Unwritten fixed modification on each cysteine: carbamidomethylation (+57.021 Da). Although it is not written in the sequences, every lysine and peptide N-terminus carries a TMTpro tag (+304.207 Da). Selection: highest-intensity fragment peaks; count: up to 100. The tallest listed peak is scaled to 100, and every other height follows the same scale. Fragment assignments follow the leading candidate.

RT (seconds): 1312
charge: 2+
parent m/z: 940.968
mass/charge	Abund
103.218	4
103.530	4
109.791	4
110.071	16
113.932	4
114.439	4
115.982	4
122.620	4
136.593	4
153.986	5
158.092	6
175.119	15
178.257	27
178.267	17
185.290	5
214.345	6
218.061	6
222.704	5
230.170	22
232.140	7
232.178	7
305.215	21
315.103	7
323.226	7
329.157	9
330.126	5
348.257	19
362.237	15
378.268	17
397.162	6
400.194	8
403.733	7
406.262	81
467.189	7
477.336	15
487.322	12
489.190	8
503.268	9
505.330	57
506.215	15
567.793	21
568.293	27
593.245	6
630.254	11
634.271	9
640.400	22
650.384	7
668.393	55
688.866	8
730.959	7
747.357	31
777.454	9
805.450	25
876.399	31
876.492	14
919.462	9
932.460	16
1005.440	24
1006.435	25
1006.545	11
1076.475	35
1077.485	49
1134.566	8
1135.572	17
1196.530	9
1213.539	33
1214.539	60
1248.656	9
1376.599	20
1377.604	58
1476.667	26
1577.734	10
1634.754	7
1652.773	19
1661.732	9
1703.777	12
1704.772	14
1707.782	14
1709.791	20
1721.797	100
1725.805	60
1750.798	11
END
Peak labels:
406.262: b1
505.330: b2
668.393: b3
1076.475: y9
1213.539: y10
876.399: y7
747.357: y6
568.293: b7^2 13C
805.450: b4
1006.435: y8 13C
1005.440: y8
640.400: a3
305.215: whole tag
567.793: b7^2
1376.599: y11
378.268: a1
932.460: prec-NH3^2
110.071: H immonium
506.215: y4
477.336: a2
175.119: y1
876.492: b5
487.322: b2-H2O
634.271: y5
329.157: y3-NH3
777.454: a4
503.268: b6^2
400.194: internal-VYH
489.190: y4-NH3
1134.566: b7
650.384: b3-H2O
467.189: internal-HAEE
232.140: y2
158.092: y1-NH3
Potential peptides:
1. TVYHAEEIQCNGR - very strong, 99%
Mods: only the fixed ones | Chemical formula: C73[13C]7H126N22[15N]2O26S | Monoisotopic mass: 1879.9171 Da | Share of listed intensity explained: 49% | Protein: Cysteine and glycine-rich protein 3 (Csrp3, P50462) | Protein's organism: Mus musculus | Precursor neutral mass: 1879.921 Da | Order not shown by the fragments: C10-N11

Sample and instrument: Material from Mus musculus was analysed. The protein sample was treated with trypsin for digestion. Run on Orbitrap Fusion Lumos, fragmented with HCD.